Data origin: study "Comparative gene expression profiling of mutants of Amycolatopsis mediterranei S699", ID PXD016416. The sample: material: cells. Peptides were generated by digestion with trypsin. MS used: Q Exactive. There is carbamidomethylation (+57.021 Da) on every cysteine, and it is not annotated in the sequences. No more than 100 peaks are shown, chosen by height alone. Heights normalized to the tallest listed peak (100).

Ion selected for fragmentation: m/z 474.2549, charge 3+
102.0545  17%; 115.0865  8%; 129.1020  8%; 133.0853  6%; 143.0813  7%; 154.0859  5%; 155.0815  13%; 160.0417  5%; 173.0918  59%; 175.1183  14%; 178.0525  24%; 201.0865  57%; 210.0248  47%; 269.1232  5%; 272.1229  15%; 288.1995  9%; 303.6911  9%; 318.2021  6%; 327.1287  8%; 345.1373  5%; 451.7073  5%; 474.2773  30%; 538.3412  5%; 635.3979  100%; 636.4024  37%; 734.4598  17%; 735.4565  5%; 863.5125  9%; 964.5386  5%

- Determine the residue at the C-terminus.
  That is arginine (R).

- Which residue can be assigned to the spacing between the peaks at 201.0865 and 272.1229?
  The interval measures 71.0364 and matches alanine (A), residue mass 71.0371.

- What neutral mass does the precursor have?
  1419.743 Da, the result of (m/z minus 1.00728) times 3.

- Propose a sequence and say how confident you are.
  AEAAGGTEVPHLLR
Estimated confidence: 0.99

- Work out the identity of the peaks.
  102.0545	imm E
115.0865	int(AA-CO)
143.0813	int(AA)
173.0918	a(2)
175.1183	y(1)
201.0865	b(2)
272.1229	b(3)
288.1995	y(2)
318.2021	y(5)++
345.1373	int(GGTE)
538.3412	y(4)
635.3979	y(5)
636.4024	y(5) iso1
734.4598	y(6)
735.4565	y(6) iso1
863.5125	y(7)
964.5386	y(8)

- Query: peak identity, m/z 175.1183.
  The peak at m/z 175.1183 comes from y(1), that is, the last residue (R), charge 1+.

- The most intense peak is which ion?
  m/z: 635.3979 | Ion: y(5) | Description: the last 5 residues (PHLLR), charge 1+